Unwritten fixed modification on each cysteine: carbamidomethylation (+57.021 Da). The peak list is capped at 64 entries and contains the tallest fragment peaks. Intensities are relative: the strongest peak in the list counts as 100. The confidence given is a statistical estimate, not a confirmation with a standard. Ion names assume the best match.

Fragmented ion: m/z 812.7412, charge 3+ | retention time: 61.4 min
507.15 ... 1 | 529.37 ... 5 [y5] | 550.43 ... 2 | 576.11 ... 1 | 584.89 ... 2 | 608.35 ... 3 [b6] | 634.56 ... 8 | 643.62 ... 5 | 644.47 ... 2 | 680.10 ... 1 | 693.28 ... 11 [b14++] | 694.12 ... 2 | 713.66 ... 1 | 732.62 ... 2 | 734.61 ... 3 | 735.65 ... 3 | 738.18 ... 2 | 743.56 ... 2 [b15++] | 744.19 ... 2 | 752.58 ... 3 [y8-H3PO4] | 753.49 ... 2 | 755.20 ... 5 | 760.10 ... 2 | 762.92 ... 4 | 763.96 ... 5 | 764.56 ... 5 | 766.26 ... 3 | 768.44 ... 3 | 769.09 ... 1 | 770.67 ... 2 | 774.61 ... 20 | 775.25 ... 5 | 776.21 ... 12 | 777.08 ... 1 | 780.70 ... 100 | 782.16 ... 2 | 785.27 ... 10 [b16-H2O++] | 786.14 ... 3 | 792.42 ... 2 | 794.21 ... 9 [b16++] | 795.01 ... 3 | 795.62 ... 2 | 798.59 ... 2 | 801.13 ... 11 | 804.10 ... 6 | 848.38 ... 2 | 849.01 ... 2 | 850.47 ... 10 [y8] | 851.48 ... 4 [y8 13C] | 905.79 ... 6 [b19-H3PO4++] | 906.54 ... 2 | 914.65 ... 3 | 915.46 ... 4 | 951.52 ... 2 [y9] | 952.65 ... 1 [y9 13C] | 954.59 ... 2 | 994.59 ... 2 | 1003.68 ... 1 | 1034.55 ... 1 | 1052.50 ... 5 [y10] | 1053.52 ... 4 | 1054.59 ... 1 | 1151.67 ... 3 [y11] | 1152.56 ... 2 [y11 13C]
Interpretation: VGSHQVPGLHSSVVTTPGS[+79.9663]PSLGR
Certainty: 85%
Competing matches: VGSHQVPGLHSSVVTTPGSPS[+79.9663]LGR - 5%
These differ only in where the modification sits.
PTMs: phosphorylation on S19
Precursor error: +2.4 ppm
Explained intensity: 23%
Cleavages seen: 6 of 23
Source protein: Tensin-1 (Tns1, E9Q0S6)
Neutral mass: 2435.202 Da
Specificity: one end was not made by the enzyme
Residues the ladder does not order: V1-V6, P7-V13, P17-S19, P20-R24

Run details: The sample under study is from Mus musculus. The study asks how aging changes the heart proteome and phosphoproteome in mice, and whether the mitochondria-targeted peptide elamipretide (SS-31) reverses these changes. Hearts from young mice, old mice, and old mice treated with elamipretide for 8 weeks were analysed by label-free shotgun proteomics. Hearts ground in liquid nitrogen, lysed in 8 M urea, reduced, alkylated and trypsin-digested, then desalted on tC18. Phosphopeptides enriched by Fe-IMAC; nanoLC C18 90 min gradient on an Orbitrap Velos, top-20 CID data-dependent acquisition. Sample conditions: material: heart; extract: phosphopeptide enrichment (Fe-IMAC); method: LTQ Orbitrap Velos, CID ion trap MS/MS. Enzymatic digestion was performed using trypsin. Fragmentation | CID. Fragments were measured at unit resolution, so match them within 0.5 m/z.